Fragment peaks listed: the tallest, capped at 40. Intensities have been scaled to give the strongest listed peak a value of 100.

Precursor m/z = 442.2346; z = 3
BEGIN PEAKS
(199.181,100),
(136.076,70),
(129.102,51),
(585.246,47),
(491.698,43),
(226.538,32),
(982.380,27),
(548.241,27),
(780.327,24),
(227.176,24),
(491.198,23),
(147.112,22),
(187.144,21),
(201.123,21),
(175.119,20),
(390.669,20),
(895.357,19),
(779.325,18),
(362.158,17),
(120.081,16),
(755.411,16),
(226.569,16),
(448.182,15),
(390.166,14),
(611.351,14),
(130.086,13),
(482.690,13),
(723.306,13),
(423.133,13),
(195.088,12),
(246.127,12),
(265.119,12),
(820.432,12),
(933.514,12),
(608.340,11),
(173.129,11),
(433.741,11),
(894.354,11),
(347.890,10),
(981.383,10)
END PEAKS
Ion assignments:
129.102	y1-H2O
130.086	y1-NH3
136.076	Y immonium
147.112	y1
265.119	a2
820.432	y6
933.514	y7
Peptide candidates:
1. YEVLERPQYK [probable]
Modified residues: none
Calculated mass: 1323.6823 Da
Precursor error: -0.2 ppm
Explained intensity: 22%
Cleavages seen: 3 of 9
Neutral mass: 1323.682 Da
Order not fixed by the main ion series: Y1-V3, E5-Y9
Likely also present: LLLSDGHSC[+57.0215]YR (3+, m/z 440.88): y1 175.119, b2 227.176, y4 585.246, y6 779.325, y7 894.354, y8 981.383

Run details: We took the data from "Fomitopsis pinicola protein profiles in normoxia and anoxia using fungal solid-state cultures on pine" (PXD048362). This sample is of Fomitopsis pinicola origin. Shotgun proteomics compared the brown-rot fungus Fomitopsis pinicola grown in solid-state culture on pine wood under normoxia (air) and anoxia (nitrogen). The aim was to characterise the molecular changes, including wood-degrading enzymes, induced by each atmosphere. For digestion, trypsin was used. Instrument of acquisition: Orbitrap Exploris 480.